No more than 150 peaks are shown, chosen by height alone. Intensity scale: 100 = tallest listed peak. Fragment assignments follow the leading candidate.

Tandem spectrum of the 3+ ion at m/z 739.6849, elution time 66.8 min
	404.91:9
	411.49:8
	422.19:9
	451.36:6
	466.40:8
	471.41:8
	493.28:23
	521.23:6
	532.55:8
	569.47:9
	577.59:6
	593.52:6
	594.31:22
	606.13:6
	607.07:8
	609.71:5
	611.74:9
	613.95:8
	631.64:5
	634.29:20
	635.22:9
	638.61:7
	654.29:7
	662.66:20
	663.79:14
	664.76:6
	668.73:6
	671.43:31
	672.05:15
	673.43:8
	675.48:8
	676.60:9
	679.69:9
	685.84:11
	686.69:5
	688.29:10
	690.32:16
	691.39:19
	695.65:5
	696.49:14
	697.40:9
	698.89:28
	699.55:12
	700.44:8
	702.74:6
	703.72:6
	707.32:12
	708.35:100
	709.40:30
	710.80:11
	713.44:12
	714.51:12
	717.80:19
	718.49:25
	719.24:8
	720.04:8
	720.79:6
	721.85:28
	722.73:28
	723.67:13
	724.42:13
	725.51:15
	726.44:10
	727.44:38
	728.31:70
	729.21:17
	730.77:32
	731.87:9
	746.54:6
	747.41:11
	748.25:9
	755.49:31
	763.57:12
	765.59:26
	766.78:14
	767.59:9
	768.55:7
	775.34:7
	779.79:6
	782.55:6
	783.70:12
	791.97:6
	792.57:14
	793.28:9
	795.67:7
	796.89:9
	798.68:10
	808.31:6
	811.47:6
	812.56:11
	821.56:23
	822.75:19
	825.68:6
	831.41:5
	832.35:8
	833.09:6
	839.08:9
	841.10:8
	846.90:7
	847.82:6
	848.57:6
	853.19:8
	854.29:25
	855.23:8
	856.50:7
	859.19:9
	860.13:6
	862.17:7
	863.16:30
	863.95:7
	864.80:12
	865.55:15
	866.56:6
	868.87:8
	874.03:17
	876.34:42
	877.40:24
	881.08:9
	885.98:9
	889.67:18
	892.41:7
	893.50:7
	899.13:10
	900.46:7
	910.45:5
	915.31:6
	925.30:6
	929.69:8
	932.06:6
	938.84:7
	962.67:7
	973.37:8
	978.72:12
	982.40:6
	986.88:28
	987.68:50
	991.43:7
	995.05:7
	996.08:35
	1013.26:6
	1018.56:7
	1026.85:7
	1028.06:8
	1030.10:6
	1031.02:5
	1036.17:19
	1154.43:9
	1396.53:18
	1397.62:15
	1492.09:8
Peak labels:
* 422.19 = y3
* 493.28 = y4
* 594.31 = y5
* 708.35 = y6
* 821.56 = y7
* 613.95 = y10^2
* 671.43 = y11^2
* 792.57 = y13^2
* 874.03 = y14^2
* 996.08 = y16^2
* 634.29 = b5
* 747.41 = b6
* 876.34 = b7
* 991.43 = b8
* 698.89 = b11^2
* 755.49 = b12^2
* 812.56 = b13^2
* 863.16 = b14^2
* 1036.17 = b17^2
* 635.22 = b5 iso1
* 709.40 = y6 iso1
* 877.40 = b7 iso1
Candidate: LLDEYLEDYNQINTAQM[Oxidation]K, probability 0.99
Molecular formula: C96H149N23O35S; Precursor mass error: +1.0 ppm; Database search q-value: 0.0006; Observed mass: 2216.033 Da; Order taken from the database: D3-E4, Y9-Q11, Q16-M17

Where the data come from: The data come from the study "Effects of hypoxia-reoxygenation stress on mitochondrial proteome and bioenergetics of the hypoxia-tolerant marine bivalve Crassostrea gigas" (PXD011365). The sample derives from Magallana gigas. Experimental condition: material: gill mitochondria. Protease for the digest: trypsin. Fragmentation was done with CID. MS2 resolution: low (0.5 m/z tolerance).